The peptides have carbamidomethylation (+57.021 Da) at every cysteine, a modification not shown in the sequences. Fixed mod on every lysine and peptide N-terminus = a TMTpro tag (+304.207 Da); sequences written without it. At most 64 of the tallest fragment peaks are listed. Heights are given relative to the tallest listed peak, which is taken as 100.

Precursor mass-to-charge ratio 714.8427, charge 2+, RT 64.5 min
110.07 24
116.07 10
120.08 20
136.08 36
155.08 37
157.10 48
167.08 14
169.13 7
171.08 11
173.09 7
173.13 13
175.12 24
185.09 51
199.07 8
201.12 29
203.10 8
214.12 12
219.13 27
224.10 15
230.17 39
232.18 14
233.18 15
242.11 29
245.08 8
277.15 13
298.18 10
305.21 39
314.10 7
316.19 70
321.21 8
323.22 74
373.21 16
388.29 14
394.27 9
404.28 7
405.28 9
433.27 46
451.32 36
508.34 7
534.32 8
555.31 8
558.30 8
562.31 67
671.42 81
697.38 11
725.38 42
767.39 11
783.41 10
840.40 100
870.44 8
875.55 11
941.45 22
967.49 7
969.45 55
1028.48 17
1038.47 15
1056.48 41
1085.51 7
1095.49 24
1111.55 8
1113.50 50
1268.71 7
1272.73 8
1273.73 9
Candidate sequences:
#1 QEYDESGPSI [99%]
Modifications: only the fixed ones; Chemical formula: C55[13C]7H94N12[15N]2O24; Calculated monoisotopic mass: 1427.6741 Da; Error: -2.3 ppm; Matched intensity: 63%; Bonds covered: 8 of 9; Measured neutral mass: 1427.671 Da; Termini: one end was not made by the enzyme; Order taken from the database: S9-I10
Interpreted peaks: 840.40: b4; 316.19: y3; 562.31: b2; 969.45: b5; 185.09: internal PS; 1113.50: b7; 157.10: internal PS-CO; 433.27: b1; 725.38: b3; 1056.48: b6; 305.21: cleaved tag; 155.08: internal GP; 136.08: imm. Y; 201.12: y2-H2O; 242.11: internal SGP; 219.13: y2; 1095.49: b7-H2O; 941.45: a5; 1028.48: a6; 373.21: y4; 224.10: internal SGP-H2O; 1038.47: b6-H2O; 167.08: internal PS-H2O; 697.38: a3; 298.18: y3-H2O; 405.28: a1; 245.08: internal DE; 534.32: a2; 1085.51: a7

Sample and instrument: Species: Homo sapiens. Proteins were subjected to digestion with trypsin. The peptide ions were fragmented by HCD; the mass spectrometer was Orbitrap Exploris 480.